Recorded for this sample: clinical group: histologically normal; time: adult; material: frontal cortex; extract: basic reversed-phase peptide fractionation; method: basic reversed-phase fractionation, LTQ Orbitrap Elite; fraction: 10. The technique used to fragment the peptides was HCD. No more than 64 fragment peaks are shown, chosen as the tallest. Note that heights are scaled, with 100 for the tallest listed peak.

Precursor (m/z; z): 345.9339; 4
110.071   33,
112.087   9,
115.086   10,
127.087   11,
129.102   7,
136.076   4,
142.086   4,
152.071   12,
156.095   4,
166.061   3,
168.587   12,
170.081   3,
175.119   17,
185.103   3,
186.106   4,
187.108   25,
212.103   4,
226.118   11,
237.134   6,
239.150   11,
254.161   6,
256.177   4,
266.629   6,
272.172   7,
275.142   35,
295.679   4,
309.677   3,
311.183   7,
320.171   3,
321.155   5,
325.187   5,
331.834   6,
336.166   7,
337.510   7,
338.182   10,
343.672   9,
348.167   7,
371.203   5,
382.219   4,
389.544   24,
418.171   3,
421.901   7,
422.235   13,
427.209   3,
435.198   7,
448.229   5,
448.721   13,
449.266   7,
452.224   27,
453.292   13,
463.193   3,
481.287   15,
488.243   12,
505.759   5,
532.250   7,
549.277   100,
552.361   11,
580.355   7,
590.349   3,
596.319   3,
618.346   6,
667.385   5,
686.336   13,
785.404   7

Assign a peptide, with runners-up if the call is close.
{"DVRPQVHPNYR": 0.99}

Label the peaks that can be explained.
- imm. H, 110.071
- imm. R-NH3, 112.087
- imm. Y, 136.076
- y1, 175.119
- b3++, 186.106
- a2, 187.108
- internal PN, 212.103
- b4-NH3++, 226.118
- internal VH, 237.134
- internal RP, 254.161
- internal VR, 256.177
- y4-NH3++, 266.629
- y4++, 275.142
- y2-H2O, 320.171
- y2-NH3, 321.155
- internal PQV, 325.187
- y8+++, 337.510
- y2, 338.182
- y5++, 343.672
- b3, 371.203
- internal RPQ, 382.219
- y9+++, 389.544
- y3-NH3, 435.198
- internal VHPN, 448.229
- y7-NH3++, 448.721
- y3, 452.224
- internal VRPQ, 481.287
- y8++, 505.759
- y4-NH3, 532.250
- y4, 549.277
- b5, 596.319
- y5, 686.336
- y6, 785.404

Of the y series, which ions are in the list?
y1, y2, y3, y4, y5, y6, y8 and y9.

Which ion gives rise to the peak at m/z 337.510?
The peak at m/z 337.510 is y8+++: the last 8 residues (PQVHPNYR), charge 3+.

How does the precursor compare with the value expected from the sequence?
Theoretical m/z = 345.9337, thus error = +0.5 ppm.

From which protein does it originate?
V-type proton ATPase subunit G 2 (ATP6V1G2, O95670), residues 105 to 115.